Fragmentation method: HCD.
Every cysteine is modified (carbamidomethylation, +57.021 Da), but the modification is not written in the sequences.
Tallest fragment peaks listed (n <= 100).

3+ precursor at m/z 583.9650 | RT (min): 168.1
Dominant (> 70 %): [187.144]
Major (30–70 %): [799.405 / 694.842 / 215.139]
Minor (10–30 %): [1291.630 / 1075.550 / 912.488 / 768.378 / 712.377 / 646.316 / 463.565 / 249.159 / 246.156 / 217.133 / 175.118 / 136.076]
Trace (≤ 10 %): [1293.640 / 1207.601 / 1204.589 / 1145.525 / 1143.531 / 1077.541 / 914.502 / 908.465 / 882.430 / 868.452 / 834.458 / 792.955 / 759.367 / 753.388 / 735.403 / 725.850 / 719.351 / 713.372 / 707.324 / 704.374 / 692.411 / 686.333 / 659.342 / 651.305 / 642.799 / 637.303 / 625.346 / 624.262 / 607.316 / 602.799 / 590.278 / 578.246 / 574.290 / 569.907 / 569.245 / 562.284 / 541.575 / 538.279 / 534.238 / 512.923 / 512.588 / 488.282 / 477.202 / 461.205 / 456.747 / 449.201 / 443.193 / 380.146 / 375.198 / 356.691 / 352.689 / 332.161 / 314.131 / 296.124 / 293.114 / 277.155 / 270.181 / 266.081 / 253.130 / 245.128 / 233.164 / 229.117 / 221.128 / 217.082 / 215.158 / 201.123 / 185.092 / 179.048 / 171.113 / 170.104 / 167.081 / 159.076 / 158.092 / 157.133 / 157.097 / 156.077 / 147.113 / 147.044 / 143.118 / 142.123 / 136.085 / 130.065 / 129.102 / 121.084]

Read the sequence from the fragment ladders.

The precursor, m/z 583.9650 with charge state 3+, has neutral mass 1748.873 Da.

y ladder as read from the C-terminus, with water plus a proton (19.018) as the base:
y1 175.118: +156.100 = R
y2 246.156: +71.038 = A
y3 375.198: +129.042 = E
y4 488.282: +113.084 = L/I
y5 625.346: +137.064 = H
y6 712.377: +87.031 = S
y7 799.405: +87.028 = S
y8 912.488: +113.083 = L/I
y9 1075.550: +163.062 = Y
y10 1204.589: +129.039 = E
y11 1291.630: +87.041 = S
How far from the last y ion to MH+? 458.25 = an open gap

So far the sequence reads [gap 458.25]SEYLSSHLEAR, with masses in place of the unread parts. Any L could be I.

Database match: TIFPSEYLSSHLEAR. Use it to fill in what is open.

458.25: TIFP, 458.253 by calculation
Peptide mass: 1748.873 Da (calculated).

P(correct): 0.99
Peak annotations: y1 at 175.118; y2 at 246.156; y3 at 375.198; y4 at 488.282; y5 at 625.346; y6 at 712.377; y6 2+ at 356.691; y7 at 799.405; y8 at 912.488; y8 2+ at 456.747; y9 at 1075.550; y9 2+ at 538.279; y10 at 1204.589; y10 2+ at 602.799; y11 at 1291.630; y11 2+ at 646.316; y12 2+ at 694.842; y12 3+ at 463.565; y13 2+ at 768.378; y13 3+ at 512.588; b2 at 215.139; y1-NH3 at 158.092; y12-NH3 2+ at 686.333; y13-H2O 2+ at 759.367; a2 at 187.144; int PS-CO at 157.097; int PS-H2O at 167.081; int PS at 185.092; int LS at 201.123; int SE at 217.082; int FP-CO at 217.133; int FP at 245.128; int YL-CO at 249.159; int YL at 277.155; int EY at 293.114; int FPS at 332.161; int SEY at 380.146; int FPSE at 461.205; int PSEYL at 590.278; Imm-Y at 136.076; y13 3+ 13C at 512.923